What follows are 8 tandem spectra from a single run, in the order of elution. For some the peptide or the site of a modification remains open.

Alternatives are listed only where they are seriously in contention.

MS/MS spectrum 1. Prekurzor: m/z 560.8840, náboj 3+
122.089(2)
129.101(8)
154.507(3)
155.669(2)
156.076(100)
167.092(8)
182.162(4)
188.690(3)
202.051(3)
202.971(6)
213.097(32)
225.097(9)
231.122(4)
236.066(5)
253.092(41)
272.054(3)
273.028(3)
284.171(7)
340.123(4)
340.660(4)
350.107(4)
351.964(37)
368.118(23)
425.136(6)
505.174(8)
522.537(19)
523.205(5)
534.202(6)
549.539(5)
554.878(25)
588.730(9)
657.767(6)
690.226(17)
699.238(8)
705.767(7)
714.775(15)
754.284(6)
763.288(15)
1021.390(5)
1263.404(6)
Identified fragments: 156.08 [y1] | 225.10 [a2] | 253.09 [b2] | 284.17 [y2] | 340.12 [a3] | 340.66 [y5 2+] | 350.11 [b3-H2O] | 368.12 [b3] | 505.17 [b4] | 522.54 [y12 3+] | 554.88 [precursor-H2O 3+] | 588.73 [y9 2+] | 690.23 [b11-H2O 2+] | 699.24 [b11 2+] | 705.77 [y11-H2O 2+] | 714.78 [y11 2+] | 754.28 [b12-H2O 2+] | 763.29 [b12 2+] | 1021.39 [y8-H2O]
Peptide: DHDHHDEDH(+57.02)SDKH, 50%; else DHDHHDEDHSD(+57.02)KH, 15%

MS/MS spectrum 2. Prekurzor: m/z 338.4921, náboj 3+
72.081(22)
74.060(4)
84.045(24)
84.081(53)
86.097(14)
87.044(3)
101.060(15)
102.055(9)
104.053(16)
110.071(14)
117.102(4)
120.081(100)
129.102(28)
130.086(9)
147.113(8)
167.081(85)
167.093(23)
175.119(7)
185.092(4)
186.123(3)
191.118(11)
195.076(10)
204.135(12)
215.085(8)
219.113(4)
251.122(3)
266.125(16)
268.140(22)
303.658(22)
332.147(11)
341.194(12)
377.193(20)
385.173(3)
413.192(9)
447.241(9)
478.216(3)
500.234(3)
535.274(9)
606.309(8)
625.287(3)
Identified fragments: 74.06 [y1 2+] | 84.05 [imm E-H2O] | 84.08 [imm K-NH3] | 102.06 [a1] | 104.05 [imm M] | 110.07 [imm H] | 120.08 [imm F] | 129.10 [y1-H2O] | 130.09 [y1-NH3] | 147.11 [y1] | 186.12 [y2-H2O] | 191.12 [internal-FA-CO] | 204.14 [y2] | 219.11 [internal-FA] | 266.13 [internal-AH(+57.02)] | 268.14 [y4 2+] | 303.66 [y5 2+] | 332.15 [internal-H(+57.02)H] | 341.19 [y3] | 377.19 [y6 2+] | 413.19 [internal-FAH(+57.02)] | 535.27 [y4] | 606.31 [y5]
Peptide: EMFAH(+57.02)HGK, 75%

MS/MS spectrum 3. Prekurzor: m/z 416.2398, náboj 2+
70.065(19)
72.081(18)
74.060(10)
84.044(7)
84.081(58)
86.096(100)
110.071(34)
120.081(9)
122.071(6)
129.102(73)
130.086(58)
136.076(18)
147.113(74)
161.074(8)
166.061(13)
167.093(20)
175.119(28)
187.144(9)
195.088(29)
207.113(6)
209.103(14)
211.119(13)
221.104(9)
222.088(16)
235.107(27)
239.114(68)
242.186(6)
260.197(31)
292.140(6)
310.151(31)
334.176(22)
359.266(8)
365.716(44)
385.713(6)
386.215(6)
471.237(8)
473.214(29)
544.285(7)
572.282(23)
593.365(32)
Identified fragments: none made
Peptide: no reliable match

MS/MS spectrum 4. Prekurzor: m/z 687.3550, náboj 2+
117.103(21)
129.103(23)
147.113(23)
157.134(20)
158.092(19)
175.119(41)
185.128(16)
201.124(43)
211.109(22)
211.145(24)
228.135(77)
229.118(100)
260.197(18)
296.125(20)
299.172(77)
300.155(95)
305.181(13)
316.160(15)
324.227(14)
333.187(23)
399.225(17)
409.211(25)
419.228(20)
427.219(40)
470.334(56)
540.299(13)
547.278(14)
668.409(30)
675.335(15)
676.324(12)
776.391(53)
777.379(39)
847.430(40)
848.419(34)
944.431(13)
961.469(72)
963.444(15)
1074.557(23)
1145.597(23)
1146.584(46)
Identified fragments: 129.10 [y1-H2O] | 147.11 [y1] | 157.13 [internal-AL-CO] | 185.13 [internal-AL] | 201.12 [a2] | 211.11 [b2-H2O] | 228.14 [internal-LN] | 229.12 [b2] | 299.17 [internal-ALN] | 300.16 [b3] | 305.18 [y3] | 419.23 [y4] | 547.28 [y5] | 675.34 [y6] | 776.39 [y7] | 847.43 [y8] | 944.43 [y9-NH3] | 961.47 [y9] | 1074.56 [y10] | 1145.60 [y11]
Peptide: VQ(+0.98)ALNATQQNSAK, 80%

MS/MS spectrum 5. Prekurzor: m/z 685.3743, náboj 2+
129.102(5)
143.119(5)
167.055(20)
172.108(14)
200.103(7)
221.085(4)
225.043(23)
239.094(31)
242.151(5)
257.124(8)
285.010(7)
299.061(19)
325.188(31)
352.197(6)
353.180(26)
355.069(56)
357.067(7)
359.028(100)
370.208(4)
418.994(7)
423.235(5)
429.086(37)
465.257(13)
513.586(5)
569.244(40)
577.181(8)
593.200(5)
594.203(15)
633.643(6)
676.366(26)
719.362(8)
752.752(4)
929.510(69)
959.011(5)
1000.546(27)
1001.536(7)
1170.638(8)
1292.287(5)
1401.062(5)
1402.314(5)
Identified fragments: 129.10 [y1-H2O] | 172.11 [a2] | 200.10 [b2] | 242.15 [internal-AGL] | 257.12 [b3] | 325.19 [internal-PLN] | 352.20 [b4-H2O] | 353.18 [b4-NH3] | 370.21 [b4] | 423.24 [b5-H2O] | 465.26 [y8 2+] | 676.37 [precursor-H2O 2+] | 719.36 [y6] | 929.51 [y8] | 1000.55 [y9] | 1170.64 [y11]
Peptide: QAGLAPLNSK(+57.02)GEK, 20%; else QAGLAPLNSKGE(+57.02)K, 15%

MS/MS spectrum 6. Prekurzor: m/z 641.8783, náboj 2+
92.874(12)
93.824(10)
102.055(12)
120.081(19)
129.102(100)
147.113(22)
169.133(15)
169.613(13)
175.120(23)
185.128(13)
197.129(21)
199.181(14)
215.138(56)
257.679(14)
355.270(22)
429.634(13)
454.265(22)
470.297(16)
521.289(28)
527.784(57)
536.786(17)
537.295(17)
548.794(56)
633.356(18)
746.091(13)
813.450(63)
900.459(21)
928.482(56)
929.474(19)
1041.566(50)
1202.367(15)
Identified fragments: 102.06 [imm E] | 175.12 [y1] | 355.27 [b3] | 470.30 [b4] | 521.29 [y9 2+] | 633.36 [precursor-NH3 2+] | 813.45 [y7] | 928.48 [y8] | 1041.57 [y9]
Peptide: KLIN(+0.98)AEKPNVR, 80%

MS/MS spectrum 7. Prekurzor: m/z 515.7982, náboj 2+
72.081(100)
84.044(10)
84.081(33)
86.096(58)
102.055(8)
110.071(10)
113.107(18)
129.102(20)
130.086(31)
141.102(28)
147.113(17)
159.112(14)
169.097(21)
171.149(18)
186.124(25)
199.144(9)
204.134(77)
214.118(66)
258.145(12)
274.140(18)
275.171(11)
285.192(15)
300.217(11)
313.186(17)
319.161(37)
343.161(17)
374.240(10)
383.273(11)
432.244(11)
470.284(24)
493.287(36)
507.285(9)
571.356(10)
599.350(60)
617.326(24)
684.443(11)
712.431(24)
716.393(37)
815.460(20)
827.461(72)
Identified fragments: 84.04 [imm E-H2O] | 86.10 [imm L/I] | 102.06 [imm E] | 186.12 [y1-H2O] | 204.13 [y1] | 319.16 [y2] | 383.27 [b3] | 432.24 [y3] | 507.29 [precursor-NH3 2+] | 571.36 [a5] | 599.35 [b5] | 684.44 [a6] | 712.43 [b6] | 827.46 [b7]
Peptide: RIISEIDK(+57.02), 50%; else RIISEID(+57.02)K, 15%

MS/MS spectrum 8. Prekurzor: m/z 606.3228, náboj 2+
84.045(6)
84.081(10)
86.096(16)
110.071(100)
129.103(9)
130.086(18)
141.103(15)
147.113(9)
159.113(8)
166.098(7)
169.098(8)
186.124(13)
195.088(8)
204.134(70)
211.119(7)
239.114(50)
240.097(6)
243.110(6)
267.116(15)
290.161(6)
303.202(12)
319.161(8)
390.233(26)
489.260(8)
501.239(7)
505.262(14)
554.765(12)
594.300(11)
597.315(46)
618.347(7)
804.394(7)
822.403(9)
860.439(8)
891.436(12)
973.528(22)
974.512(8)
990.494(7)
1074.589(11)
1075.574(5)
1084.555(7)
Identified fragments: none made
Peptide: not identified

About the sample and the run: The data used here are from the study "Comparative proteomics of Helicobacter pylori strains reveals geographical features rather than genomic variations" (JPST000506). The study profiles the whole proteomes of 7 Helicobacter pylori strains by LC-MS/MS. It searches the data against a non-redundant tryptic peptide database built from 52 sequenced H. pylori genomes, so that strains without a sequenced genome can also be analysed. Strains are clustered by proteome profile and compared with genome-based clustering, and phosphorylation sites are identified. The sample: organism: Helicobacter pylori. Proteins were cut into peptides with trypsin.